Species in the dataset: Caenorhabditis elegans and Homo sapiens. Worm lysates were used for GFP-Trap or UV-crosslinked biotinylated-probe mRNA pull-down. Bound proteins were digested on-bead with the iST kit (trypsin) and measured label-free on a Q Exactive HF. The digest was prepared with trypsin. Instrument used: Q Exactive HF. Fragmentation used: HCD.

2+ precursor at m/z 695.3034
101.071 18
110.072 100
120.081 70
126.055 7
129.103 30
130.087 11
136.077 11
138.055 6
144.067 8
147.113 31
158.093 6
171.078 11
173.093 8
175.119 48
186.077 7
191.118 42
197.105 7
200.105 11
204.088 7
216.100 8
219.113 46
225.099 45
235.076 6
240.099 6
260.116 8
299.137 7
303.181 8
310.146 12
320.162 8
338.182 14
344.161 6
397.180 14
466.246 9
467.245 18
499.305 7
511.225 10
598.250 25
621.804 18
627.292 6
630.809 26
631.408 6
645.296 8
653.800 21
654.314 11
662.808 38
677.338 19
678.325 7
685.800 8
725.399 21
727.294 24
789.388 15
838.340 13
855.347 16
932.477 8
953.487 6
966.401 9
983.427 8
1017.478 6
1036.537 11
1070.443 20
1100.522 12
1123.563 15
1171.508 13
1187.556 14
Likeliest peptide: FATSQQESNSM(+31.99)K [90%]
Modifications: dioxidation on M11 | Monoisotopic mass: 1388.5878 Da | Precursor error: +3.2 ppm | Explained intensity: 40% | Bond coverage: 10 of 11 | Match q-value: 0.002 | Protein: Vitellogenin-6 (vit-6, P18948) | Residues: 87-98 | Order not shown by the fragments: F1-A2
Annotated peaks: imm. Q (101.071); imm. F (120.081); y1-18 (129.103); y1-17 (130.087); y1 (147.113); a2 (191.118); b2 (219.113); y2 (310.146); b3 (320.162); y3 (397.180); y4 (511.225); y5 (598.250); b6-18 (645.296); y6 (727.294); y7-17 (838.340); y7 (855.347); y8-17 (966.401); y8 (983.427); y9 (1070.443); y10 (1171.508)